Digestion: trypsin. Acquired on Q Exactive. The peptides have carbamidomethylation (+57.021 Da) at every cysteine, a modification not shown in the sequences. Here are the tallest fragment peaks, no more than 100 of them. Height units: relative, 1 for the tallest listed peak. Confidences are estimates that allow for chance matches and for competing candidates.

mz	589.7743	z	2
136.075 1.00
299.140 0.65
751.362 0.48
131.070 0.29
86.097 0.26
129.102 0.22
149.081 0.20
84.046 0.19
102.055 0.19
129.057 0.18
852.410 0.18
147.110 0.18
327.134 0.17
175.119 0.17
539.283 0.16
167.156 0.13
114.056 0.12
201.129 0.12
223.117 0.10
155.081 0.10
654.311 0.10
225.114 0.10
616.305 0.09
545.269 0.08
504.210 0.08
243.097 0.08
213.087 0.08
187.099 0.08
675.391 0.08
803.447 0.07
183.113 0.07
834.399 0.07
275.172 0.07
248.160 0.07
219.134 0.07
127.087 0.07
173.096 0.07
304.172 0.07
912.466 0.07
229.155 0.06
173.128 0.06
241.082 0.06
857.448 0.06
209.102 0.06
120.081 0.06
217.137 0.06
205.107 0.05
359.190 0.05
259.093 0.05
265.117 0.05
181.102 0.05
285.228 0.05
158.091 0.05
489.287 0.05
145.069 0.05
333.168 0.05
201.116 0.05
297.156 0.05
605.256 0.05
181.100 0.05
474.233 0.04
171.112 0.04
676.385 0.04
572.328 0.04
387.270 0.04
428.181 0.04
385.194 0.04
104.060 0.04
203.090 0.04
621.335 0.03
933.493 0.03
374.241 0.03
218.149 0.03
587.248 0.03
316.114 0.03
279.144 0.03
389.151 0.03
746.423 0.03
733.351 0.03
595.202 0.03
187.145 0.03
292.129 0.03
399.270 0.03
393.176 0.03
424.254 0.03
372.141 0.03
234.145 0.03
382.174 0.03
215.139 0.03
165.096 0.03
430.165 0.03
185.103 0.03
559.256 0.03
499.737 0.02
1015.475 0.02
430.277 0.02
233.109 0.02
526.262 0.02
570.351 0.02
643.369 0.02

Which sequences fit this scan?
YYTPDYQTK
Confidence in the match: firm
Also possible: none

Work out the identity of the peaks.
y2 (248.160), y4 (539.283), y5 (654.311), y6 (751.362), y7 (852.410), y8 (1015.475), b2 (327.134), b3 (428.181), y1-H2O (129.102), y3-NH3 (359.190), y6-H2O (733.351), y7-H2O (834.399), a2 (299.140), internal YQT (393.176), internal PDYQ (504.210), internal PDYQT (605.256), Q-NH3 immonium (84.046), Y immonium (136.075)